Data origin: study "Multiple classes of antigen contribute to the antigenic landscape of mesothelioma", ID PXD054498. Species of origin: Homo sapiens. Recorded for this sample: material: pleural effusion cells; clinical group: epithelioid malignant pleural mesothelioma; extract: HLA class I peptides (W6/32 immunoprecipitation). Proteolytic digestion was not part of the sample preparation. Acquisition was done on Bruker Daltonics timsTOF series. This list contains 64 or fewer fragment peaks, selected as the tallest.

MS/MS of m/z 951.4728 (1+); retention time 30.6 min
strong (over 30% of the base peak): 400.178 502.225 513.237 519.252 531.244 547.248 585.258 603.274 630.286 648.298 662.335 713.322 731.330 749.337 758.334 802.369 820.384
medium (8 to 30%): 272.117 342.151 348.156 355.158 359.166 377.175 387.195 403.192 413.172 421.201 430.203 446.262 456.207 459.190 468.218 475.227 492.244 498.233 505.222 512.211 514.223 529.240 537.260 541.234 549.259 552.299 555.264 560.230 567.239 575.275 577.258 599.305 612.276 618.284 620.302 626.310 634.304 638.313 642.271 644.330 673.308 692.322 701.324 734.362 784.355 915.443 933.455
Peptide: AEAQFTTAL
Reliability: 99%
Modifications: none
Theoretical neutral mass: 950.4709 Da
Mass error: -5.7 ppm
Backbone bonds with an ion: 6 of 8
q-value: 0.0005
From protein: MAU2 chromatid cohesion factor homolog (MAU2, Q9Y6X3)
Location: 398-406
Taxon: Homo sapiens
Annotated peaks: 272.117 b3 | 359.166 internal-QFT-H2O | 377.175 internal-QFT | 400.178 b4 | 421.201 internal-FTTA | 519.252 a5 | 529.240 b5-H2O | 547.248 b5 | 552.299 y5 | 620.302 a6 | 630.286 b6-H2O | 648.298 b6 | 662.335 y6-H2O | 731.330 b7-H2O | 734.362 y7-NH3 | 749.337 b7 | 802.369 b8-H2O | 820.384 b8 | 933.455 p-H2O